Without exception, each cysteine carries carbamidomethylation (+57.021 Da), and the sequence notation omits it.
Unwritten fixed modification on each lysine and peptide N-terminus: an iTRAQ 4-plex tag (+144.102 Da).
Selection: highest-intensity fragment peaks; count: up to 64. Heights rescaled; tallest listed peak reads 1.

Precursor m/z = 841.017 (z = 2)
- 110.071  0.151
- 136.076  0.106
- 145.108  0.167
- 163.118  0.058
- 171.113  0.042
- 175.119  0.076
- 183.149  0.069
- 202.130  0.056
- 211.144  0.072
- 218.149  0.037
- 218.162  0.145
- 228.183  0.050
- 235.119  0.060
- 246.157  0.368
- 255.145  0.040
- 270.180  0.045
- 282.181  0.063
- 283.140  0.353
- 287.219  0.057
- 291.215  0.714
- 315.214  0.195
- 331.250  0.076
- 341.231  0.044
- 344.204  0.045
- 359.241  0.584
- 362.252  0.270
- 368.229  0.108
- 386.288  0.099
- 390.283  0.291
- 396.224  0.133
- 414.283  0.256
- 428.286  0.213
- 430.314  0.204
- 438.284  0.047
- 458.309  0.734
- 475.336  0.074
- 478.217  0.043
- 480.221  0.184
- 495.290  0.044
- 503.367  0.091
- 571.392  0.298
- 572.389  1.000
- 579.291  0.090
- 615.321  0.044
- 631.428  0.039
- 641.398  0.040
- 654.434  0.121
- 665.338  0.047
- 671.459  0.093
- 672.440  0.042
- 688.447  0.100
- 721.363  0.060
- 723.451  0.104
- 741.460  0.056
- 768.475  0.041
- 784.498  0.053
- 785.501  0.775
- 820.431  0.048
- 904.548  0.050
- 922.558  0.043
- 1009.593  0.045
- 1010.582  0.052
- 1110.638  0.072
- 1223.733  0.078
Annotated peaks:
  291.215 y1 +K
  390.283 y2 +V
  503.367 y3 +I
  631.428 y4 +Q
  688.447 y5 +G
  785.501 y6 +P
  922.558 y7 +H
  1009.593 y8 +S
  1110.638 y9 +T
  1223.733 y10 +I
  246.157 b1 +T
  359.241 b2 +I
  458.309 b3 +V
  571.392 b4 +I
  672.440 b5 +T
  768.475 y6-NH3
  341.231 b2-H2O
  654.434 b5-H2O
  741.460 b6-H2O
  218.162 a1
  331.250 a2
  430.314 a3
  235.119 internal HP
  283.140 internal PGQ
  396.224 internal PGQI
  495.290 internal PGQIV
  110.071 immonium H
  145.108 tag ion
Call: TIVITSHPGQIVK
Conf.: firm
Alternatives: -
Monoisotopic mass: 1680.0178 Da
Backbone bonds with an ion: 12 of 12
Protein: DnaJ homolog subfamily A member 1 (Dnaja1, P63037)
Position in protein: 284-296
Organism: Mus musculus
Observed mass: 1680.019 Da
Residues whose order the peaks leave open: none

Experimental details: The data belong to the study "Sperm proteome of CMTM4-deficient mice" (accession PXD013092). The sample derives from Mus musculus. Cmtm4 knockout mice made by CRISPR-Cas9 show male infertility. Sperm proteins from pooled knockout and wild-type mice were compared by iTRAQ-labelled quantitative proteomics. Sample details: material: sperm; itraq mix: Cmtm4 knockout and wild type. Cleaved with trypsin. Analysis was carried out on Q Exactive.